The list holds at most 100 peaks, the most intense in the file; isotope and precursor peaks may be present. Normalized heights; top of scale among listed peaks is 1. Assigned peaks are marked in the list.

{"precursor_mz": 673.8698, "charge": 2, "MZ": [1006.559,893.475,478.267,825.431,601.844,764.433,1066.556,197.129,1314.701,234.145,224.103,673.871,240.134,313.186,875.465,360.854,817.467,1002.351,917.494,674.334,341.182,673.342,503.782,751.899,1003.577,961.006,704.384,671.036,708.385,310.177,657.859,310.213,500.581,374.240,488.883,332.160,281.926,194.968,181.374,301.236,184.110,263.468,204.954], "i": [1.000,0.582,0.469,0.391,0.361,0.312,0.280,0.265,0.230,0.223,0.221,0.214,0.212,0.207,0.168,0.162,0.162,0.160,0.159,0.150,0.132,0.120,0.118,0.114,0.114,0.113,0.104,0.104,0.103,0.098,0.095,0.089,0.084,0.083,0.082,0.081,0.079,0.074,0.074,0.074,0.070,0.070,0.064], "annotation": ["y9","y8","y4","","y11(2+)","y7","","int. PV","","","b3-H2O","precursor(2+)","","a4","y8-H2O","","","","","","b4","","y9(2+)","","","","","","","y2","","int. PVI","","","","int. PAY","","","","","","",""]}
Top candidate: GSPVIEGTKPAYK (99%)
Formula: C61H99N15O19
Error: +0.7 ppm
Backbone bonds with an ion: 6 of 12
Protein match: Acetyl-CoA carboxylase (ACC1, Q00955)
Protein positions: 789-801
Cleavage: one end was not made by the enzyme

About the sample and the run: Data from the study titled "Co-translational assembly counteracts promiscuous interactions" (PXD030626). Taxon: Saccharomyces cerevisiae. The sample: material: affinity pull-down eluate. The protease used was trypsin. MS/MS acquired on Orbitrap Fusion Lumos. Charge deconvolution was applied to those fragments whose charge was readable.